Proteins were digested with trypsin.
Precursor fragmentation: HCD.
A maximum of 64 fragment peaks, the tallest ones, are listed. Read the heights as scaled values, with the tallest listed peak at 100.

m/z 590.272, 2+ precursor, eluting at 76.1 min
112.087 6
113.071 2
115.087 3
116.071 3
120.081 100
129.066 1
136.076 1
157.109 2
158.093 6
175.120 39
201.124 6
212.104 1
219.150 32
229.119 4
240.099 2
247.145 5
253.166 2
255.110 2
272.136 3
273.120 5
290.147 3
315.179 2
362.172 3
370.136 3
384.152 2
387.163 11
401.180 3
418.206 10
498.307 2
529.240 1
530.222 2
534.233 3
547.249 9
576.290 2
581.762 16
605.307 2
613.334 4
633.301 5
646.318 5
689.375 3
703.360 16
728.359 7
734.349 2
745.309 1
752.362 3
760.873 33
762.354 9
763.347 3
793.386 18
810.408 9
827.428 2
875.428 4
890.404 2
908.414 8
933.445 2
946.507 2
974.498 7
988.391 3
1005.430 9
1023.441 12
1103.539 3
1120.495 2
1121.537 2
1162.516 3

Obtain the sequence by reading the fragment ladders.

The precursor appears at m/z 590.272 with charge 2+; its neutral mass is 1178.529 Da.

y series from the C-terminal end, starting value H2O + H+ (19.018):
y1 175.120: +156.102 = R
y2 290.147: +115.027 = D
y3 418.206: +128.059 = Q
y4 547.249: +129.043 = E
y5 646.318: +99.069 = V
y6 793.386: +147.068 = F
y7 908.414: +115.028 = D
y8 1023.441: +115.027 = D
Last y ion to whole peptide (MH+): 156.10 = R

Reading the b ions from the N-terminus, with a proton (1.007) as the start:
b2 272.136: +271.129 = a gap (could be D + R, in either order)
b3 387.163: +115.027 = D
b4 534.233: +147.070 = F
b5 633.301: +99.068 = V
b7 890.404: +257.103 = a gap (could be A + W, or E + Q, in either order)
b8 1005.430: +115.026 = D
The whole peptide (MH+ - H2O) lies 156.10 above the last b ion, matching R

Match = RDDFVEQDR, mass (calc.) = 1178.532 Da.

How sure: confident, 99%
Ions assigned: 175.120 y(1), 290.147 y(2), 418.206 y(3), 547.249 y(4), 646.318 y(5), 793.386 y(6), 908.414 y(7), 1023.441 y(8), 272.136 b(2), 387.163 b(3), 534.233 b(4), 633.301 b(5), 890.404 b(7), 1005.430 b(8), 157.109 y(1)-H2O, 158.093 y(1)-NH3, 273.120 y(2)-NH3, 401.180 y(3)-NH3, 529.240 y(4)-H2O, 530.222 y(4)-NH3, 255.110 b(2)-NH3, 370.136 b(3)-NH3, 605.307 a(5), 581.762 precursor-NH3++, 201.124 int. VE-CO, 219.150 int. FV-CO, 229.119 int. VE, 247.145 int. FV, 362.172 int. DFV, 112.087 immonium R-NH3, 120.081 immonium F